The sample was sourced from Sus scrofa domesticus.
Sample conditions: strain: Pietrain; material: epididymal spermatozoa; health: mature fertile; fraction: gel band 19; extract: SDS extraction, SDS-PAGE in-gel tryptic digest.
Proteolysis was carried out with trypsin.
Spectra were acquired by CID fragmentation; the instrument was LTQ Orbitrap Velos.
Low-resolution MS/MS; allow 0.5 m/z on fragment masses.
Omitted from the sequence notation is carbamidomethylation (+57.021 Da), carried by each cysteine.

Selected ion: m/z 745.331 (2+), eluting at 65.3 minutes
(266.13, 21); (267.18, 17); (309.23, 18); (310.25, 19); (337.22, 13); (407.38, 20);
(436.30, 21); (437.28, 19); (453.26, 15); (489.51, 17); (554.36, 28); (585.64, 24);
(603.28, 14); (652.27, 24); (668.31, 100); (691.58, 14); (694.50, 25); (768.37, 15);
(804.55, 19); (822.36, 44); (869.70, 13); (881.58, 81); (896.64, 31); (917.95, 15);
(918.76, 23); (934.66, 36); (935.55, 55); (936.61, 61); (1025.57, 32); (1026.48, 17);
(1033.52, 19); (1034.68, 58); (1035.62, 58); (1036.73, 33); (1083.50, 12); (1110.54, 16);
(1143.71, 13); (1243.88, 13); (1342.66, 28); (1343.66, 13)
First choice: DGYEEDINFLM(ox)K
Reliability: 0.99
Modified residues: oxidation on M11
Formula: C65H96N14O24S
Bonds covered: 5 of 11
Neutral mass: 1488.647 Da
Residues whose order the peaks leave open: D1-E4, D6-I7, L10-K12
Labelled peaks:
  407.38 y3
  554.36 y4
  668.31 y5
  822.36 b7
  896.64 y7
  936.61 b8
  1025.57 y8
  1026.48 y8 M+1
  1083.50 b9